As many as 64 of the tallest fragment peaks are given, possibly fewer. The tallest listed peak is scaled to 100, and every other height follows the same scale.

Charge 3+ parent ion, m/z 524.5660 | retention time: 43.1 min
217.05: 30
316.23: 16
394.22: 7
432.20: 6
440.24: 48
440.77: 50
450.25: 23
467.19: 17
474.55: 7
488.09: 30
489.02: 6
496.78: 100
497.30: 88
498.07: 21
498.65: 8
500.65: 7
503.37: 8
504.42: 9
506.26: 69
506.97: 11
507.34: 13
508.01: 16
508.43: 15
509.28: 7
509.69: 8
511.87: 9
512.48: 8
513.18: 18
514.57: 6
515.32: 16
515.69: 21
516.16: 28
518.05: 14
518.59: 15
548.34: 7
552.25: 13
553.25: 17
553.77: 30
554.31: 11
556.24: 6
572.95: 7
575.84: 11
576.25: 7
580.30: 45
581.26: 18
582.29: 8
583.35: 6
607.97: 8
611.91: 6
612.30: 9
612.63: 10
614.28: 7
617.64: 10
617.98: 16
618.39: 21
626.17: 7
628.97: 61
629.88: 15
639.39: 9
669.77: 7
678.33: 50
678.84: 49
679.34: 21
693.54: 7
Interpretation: SEVC(triox)ILHEYM(ox)QR (confidence 0.90)
Formula: C64H102N18O24S2
Matched intensity: 34%
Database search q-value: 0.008
From protein: Microprocessor complex subunit DGCR8 (DGCR8, Q8WYQ5)
Protein's organism: Homo sapiens
Neutral mass: 1570.676 Da
Interpreted peaks: 450.25 y3, 440.24 y6(2+), 496.78 y7(2+), 628.97 y9(2+), 678.33 y10(2+), 217.05 b2, 316.23 b3, 467.19 b4, 580.30 b5, 432.20 y3-18, 552.25 a5, 581.26 b5 isotope

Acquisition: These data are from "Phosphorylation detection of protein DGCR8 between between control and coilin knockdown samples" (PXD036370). The sample was taken from Homo sapiens. Sample conditions: material: DGCR8 protein gel band; genotype: coilin knockdown; extract: in-gel tryptic digest. The digestion used trypsin. The instrument was Orbitrap Fusion, and the fragmentation method was CID. Fragments were measured at unit resolution, so match them within 0.5 m/z.